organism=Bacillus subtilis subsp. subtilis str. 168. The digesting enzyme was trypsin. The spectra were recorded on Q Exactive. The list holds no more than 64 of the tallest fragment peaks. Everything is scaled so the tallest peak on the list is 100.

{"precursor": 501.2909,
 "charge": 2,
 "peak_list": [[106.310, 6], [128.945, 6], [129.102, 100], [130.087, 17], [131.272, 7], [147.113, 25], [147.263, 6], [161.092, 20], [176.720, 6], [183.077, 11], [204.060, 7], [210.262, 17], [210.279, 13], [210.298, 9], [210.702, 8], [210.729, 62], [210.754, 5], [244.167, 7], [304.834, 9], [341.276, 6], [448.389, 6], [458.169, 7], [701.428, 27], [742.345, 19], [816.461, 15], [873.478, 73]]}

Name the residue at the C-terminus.
Lysine (K).

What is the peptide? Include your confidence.
KGDSITRPK - 0.99

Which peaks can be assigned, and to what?
* 129.10 = y1-H2O
* 130.09 = y1-NH3
* 147.11 = y1
* 244.17 = y2
* 701.43 = y6
* 816.46 = y7
* 873.48 = y8

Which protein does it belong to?
Uncharacterized protein YccF (yccF, O34478), residues 106 to 114.

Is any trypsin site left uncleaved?
1, namely after K1.

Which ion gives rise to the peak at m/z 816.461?
m/z 816.461 is y7: the last 7 residues (DSITRPK), charge 1+.

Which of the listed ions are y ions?
y1, y2, y6, y7 and y8.